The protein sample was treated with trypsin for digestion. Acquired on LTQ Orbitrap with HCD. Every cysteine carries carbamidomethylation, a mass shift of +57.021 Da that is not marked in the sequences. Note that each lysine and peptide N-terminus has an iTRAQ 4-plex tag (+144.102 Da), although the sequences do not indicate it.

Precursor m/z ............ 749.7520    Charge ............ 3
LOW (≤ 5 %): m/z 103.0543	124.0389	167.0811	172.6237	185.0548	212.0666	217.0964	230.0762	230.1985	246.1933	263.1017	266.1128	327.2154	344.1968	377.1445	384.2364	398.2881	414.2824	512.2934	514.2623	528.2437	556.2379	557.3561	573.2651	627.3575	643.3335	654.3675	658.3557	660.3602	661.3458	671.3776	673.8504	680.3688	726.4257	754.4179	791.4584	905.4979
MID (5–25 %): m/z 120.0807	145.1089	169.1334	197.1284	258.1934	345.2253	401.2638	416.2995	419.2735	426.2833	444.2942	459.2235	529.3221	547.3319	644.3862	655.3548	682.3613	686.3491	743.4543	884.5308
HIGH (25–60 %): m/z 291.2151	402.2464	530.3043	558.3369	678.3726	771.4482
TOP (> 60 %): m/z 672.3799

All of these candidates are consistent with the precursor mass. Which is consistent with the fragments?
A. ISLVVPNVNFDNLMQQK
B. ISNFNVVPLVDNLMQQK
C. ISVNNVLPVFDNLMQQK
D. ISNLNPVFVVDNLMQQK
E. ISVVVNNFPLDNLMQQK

C (ISVNNVLPVFDNLMQQK). Totals of matched b and y ions: 8 for A, 8 for B, 14 for C, 8 for D and 9 for E.

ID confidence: almost certain, 99%
Peak identities: 120.0807 immonium F, 145.1089 intact tag, 169.1334 internal PV-CO, 197.1284 internal PV, 230.0762 internal DN, 230.1985 a(1), 258.1934 b(1), 263.1017 internal FD, 291.2151 y(1), 327.2154 b(2)-H2O, 344.1968 internal PVF, 345.2253 b(2), 377.1445 internal FDN, 401.2638 y(2)-H2O, 402.2464 y(2)-NH3, 416.2995 a(3), 419.2735 y(2), 426.2833 b(3)-H2O, 444.2942 b(3), 459.2235 internal PVFD, 529.3221 y(3)-H2O, 530.3043 y(3)-NH3, 547.3319 y(3), 558.3369 b(4), 573.2651 internal PVFDN, 644.3862 a(5), 654.3675 b(5)-H2O, 655.3548 b(5)-NH3, 660.3602 y(4)-H2O, 661.3458 y(4)-NH3, 672.3799 b(5), 673.8504 y(10)-NH3^2+, 678.3726 y(4), 682.3613 y(10)^2+, 686.3491 internal PVFDNL, 743.4543 a(6), 754.4179 b(6)-NH3, 771.4482 b(6), 791.4584 y(5), 884.5308 b(7), 905.4979 y(6)